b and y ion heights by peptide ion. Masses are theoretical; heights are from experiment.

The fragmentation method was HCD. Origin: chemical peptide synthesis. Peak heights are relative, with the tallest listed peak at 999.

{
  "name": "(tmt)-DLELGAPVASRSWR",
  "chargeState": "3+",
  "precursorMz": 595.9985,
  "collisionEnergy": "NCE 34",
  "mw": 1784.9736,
  "mz_array": [175.119,345.197,479.764,587.324,600.336,721.399,757.429,828.466],
  "intensity_array": [333,333,666,999,666,333,666,666],
  "ion": ["y1","b1","y8^2","b3","y11^2","y13^2","b5","b6"]
}

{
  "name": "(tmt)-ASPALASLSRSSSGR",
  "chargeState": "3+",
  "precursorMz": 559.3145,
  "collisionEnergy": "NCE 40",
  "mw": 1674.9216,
  "mz_array": [175.119,232.140,301.207,319.172,325.172,368.688,388.239,406.204,425.230,468.746,485.292,493.237,504.265,556.329,560.807,592.353,596.326,644.852,649.338,669.413,688.368,722.901,736.370,740.450,751.412,827.482,849.454,936.486,940.567,1007.523,1027.599,1120.607,1191.644,1288.697],
  "intensity_array": [300,40,190,50,20,30,340,80,40,50,20,260,40,999,40,40,30,330,10,380,230,40,50,160,180,140,10,30,20,30,10,10,10,10],
  "ion": ["y1","y2","b1","y3","y6^2","y7^2","b2","y4","y8^2","y9^2","b3","y5","y10^2","b4","y11^2","b10^2","y12^2","y13^2","y6","b5","y14^2","b13^2","y7","b6","b14^2","b7","y8","y9","b8","y10","b9","y11","y12","y13"]
}

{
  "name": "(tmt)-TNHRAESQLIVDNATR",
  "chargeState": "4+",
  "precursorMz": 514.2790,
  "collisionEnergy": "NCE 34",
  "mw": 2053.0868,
  "mz_array": [175.119,276.167,313.505,342.516,347.204,369.714,385.202,461.247,469.754,513.270,576.274,577.299,582.320,633.841,675.342,690.383,788.426,797.431,1025.533,1153.591,1266.675],
  "intensity_array": [110,30,20,20,40,30,20,330,90,170,300,999,10,350,460,60,80,10,10,40,10],
  "ion": ["y1","y2","b6^3","b7^3","y3","b4^2","b8^3","y4","b6^2","b7^2","y5","b8^2","b3","b9^2","y6","b10^2","y7","b12^2","b7","b8","b9"]
}

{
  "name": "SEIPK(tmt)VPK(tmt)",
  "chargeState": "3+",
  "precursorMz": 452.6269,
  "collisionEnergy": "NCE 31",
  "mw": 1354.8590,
  "mz_array": [217.082,237.168,330.166,376.276,442.276,465.331,473.328,513.857,570.399,572.397,784.477],
  "intensity_array": [390,110,40,70,10,50,719,999,80,30,10],
  "ion": ["b2","y2^2","b3","y1","b6^2","y4^2","y2","y5^2","y6^2","y3","b5"]
}

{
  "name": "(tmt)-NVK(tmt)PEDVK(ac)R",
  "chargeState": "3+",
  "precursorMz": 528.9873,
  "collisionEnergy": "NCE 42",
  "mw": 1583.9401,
  "mz_array": [175.119,344.213,345.224,393.211,400.773,443.282,444.293,513.821,559.320,571.335,571.840,620.869,621.374,688.362,705.922,785.415,800.539,1142.673,1241.741],
  "intensity_array": [450,230,60,20,240,120,500,90,100,999,529,130,170,20,110,300,20,20,10],
  "ion": ["y1","b1","y2","y6^2","b3^2","b2","y3","b5^2","y4","b6^2","y7^2","b7^2","y8^2","y5","b8^2","y6","b3","y7","y8"]
}

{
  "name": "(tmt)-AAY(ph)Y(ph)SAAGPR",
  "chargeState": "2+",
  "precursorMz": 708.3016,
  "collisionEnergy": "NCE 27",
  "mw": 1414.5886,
  "mz_array": [175.119,272.172,301.207,329.193,372.244,400.230,471.267,1016.373,1044.359,1087.410,1115.396,1144.432,1241.484],
  "intensity_array": [270,549,709,999,240,519,160,290,150,759,450,380,90],
  "ion": ["y1","y2","b1","y3","b2","y4","y5","b6","y8","b7","y9","b8","b9"]
}

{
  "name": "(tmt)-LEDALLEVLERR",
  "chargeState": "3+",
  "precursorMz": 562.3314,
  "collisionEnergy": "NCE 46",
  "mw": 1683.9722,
  "mz_array": [166.114,175.119,287.177,331.220,336.711,343.254,401.233,457.775,472.297,549.835,587.324,658.361,672.415,771.445,801.458,884.529,1013.572],
  "intensity_array": [260,599,30,90,170,100,40,30,150,140,999,749,30,470,40,80,60],
  "ion": ["y2^2","y1","y4^2","y2","y5^2","b1","y6^2","y7^2","b2","y9^2","b3","b4","y5","b5","y6","b6","b7"]
}